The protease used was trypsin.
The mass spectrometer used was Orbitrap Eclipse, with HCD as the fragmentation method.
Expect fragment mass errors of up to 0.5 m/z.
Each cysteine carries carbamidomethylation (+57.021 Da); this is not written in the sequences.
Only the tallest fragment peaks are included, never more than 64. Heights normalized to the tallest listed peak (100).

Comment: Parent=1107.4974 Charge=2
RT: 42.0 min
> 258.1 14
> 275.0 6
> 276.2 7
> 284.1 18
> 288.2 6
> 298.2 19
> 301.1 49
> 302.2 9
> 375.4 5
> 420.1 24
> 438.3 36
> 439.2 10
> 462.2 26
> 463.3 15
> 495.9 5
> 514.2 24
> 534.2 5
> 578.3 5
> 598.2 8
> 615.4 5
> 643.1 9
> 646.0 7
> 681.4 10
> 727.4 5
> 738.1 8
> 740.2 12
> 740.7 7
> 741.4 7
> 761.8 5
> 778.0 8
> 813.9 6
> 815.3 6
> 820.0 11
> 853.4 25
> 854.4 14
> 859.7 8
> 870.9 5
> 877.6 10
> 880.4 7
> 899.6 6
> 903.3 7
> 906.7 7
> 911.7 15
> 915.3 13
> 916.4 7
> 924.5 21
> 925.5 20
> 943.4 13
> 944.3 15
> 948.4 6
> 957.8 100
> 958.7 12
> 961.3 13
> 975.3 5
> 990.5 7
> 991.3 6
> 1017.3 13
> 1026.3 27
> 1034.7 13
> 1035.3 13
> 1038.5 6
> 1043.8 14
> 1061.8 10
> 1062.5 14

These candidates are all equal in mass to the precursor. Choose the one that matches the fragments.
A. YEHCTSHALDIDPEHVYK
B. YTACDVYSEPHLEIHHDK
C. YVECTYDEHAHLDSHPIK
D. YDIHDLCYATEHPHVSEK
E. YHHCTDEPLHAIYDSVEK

E
b and y ions matched in the spectrum: 6 for A, 6 for B, 5 for C, 5 for D and 18 for E.

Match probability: 99%
Fragment matches: 258.1 = y2-H2O, 276.2 = y2, 301.1 = b2, 375.4 = y3, 420.1 = b3-H2O, 438.3 = b3, 439.2 = b3 isotope, 462.2 = y4, 598.2 = b4, 681.4 = b11++ or b5-H2O, 740.2 = y6, 853.4 = y7, 854.4 = y7 isotope, 915.3 = a7, 924.5 = y8, 943.4 = b7, 957.8 = y16++, 1034.7 = b17++